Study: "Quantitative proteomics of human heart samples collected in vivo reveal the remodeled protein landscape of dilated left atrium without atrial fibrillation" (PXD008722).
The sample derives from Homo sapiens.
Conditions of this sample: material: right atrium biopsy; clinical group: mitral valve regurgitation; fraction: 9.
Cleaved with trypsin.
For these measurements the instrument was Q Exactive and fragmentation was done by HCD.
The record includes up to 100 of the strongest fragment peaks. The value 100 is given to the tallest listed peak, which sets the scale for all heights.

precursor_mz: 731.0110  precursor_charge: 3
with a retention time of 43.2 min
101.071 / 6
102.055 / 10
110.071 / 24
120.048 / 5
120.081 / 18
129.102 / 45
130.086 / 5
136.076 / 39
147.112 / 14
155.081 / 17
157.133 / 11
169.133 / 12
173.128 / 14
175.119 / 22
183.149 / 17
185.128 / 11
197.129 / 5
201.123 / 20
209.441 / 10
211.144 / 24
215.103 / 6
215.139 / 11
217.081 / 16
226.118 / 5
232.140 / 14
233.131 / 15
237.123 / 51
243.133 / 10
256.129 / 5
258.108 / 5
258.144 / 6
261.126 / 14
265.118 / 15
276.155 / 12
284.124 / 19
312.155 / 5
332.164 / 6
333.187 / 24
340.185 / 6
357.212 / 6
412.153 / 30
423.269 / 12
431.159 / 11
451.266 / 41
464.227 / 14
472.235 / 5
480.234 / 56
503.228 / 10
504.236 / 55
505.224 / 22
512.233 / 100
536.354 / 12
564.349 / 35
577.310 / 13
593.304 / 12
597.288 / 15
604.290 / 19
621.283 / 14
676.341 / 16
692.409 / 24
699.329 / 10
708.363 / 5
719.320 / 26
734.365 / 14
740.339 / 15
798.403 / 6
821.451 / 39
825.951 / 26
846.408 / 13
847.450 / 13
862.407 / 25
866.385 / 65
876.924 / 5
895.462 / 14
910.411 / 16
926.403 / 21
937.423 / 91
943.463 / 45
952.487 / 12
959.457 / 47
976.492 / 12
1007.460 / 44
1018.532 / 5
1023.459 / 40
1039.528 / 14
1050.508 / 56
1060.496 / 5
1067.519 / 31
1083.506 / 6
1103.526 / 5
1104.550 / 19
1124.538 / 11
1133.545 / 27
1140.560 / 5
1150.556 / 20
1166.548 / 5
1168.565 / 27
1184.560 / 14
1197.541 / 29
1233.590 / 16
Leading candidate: ISIHIQEMDTPGEM(+15.99)LM(+15.99)TGR
Conf.: strong, 90%
Other contenders: ISIHIQEM(+15.99)DTPGEM(+15.99)LMTGR, very weak, 5%
The doubt is over which residue is modified.
Formula: C90H151N25O32S3
Monoisotopic mass: 2190.0119 Da
Precursor error: -0.3 ppm
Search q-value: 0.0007
Species: Homo sapiens
Neutral mass: 2190.011 Da
Residues the ladder does not order: I1-S2, I3-H4, G12-E13, L15-M16
Matched peaks (best match):
175.119: y1
232.140: y2
333.187: y3
593.304: y5
740.339: y6
926.403: y8
1023.459: y9
512.233: y9 2+
201.123: b2
451.266: b4
564.349: b5
692.409: b6
821.451: b7
952.487: b8
1067.519: b9
1168.565: b10
676.341: y6-CH4SO
862.407: y8-CH4SO
959.457: y9-CH4SO
480.234: y9-CH4SO 2+
503.228: y9-H2O 2+
1150.556: b10-H2O
173.128: a2
423.269: a4
536.354: a5
1039.528: a9
256.129: int(TPG)
284.124: int(PGE)
431.159: int(PGEM(+15.99))
101.071: immonium Q
102.055: immonium E
110.071: immonium H
Probable co-eluting peptide: TYM(+15.99)LAFDVNDEK [z=2] - y1 147.112, b2 265.118, y2 276.155, b3 412.153, y4 505.224, y5 604.290, y6 719.320, y7 866.385, y8 937.423, y9 1050.508, y10 1197.541